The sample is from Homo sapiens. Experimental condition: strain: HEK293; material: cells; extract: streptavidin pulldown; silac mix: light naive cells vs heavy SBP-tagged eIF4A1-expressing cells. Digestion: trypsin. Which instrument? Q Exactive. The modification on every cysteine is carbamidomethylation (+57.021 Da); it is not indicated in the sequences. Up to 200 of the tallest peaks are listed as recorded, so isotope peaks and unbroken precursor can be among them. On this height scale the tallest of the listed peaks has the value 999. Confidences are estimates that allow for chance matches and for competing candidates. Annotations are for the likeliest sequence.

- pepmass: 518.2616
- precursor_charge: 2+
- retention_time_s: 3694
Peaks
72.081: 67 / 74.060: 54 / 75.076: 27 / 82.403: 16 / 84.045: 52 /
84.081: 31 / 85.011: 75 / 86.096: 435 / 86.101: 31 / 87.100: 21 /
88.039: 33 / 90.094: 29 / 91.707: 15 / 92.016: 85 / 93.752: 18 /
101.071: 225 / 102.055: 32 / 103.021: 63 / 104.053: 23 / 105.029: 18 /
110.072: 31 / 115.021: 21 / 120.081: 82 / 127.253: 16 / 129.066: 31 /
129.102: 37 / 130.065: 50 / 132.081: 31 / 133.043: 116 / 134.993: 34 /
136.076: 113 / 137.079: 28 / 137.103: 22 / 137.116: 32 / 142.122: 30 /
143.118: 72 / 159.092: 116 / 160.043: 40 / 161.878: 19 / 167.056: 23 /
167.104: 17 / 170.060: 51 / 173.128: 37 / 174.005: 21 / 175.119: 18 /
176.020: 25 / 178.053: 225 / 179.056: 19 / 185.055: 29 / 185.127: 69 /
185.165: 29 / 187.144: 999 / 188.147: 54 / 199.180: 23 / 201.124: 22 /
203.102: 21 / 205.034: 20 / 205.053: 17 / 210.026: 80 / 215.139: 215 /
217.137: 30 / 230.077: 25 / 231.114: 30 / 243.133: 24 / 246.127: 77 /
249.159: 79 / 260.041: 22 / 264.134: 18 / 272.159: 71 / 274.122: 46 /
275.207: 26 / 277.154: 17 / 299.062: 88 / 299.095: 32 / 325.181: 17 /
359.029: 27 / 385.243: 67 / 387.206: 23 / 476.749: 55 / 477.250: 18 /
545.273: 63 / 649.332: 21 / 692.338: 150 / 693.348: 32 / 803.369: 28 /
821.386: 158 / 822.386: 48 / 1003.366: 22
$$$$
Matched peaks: a1 74.060, immonium E-H2O 84.045, immonium L/I 86.096, immonium L/I iso1 87.100, immonium E 102.055, immonium F 120.081, immonium C(cam) 133.043, int LS-CO 173.128, y1 185.127, a2 187.144, a2 iso1 188.147, int LS 201.124, b2 215.139, int LE 243.133, int CL-CO 246.127, y4-H2O 2+ 264.134, y2 272.159, int CL 274.122, y3 385.243, y4 545.273, y5 692.338, y6-H2O 803.369, y6 821.386, y6 iso1 822.386
First choice: TLEFCLSR[Label:13C(6)15N(4)] - 99%
Molecular formula: C38[13C]6H72N8[15N]4O14S | Monoisotopic mass: 1034.5094 Da | Mass error: -0.8 ppm | Matched intensity: 52% | Cleavages seen: 6 of 7 | Taxon: Homo sapiens | Stretches of unproven order: T1-L2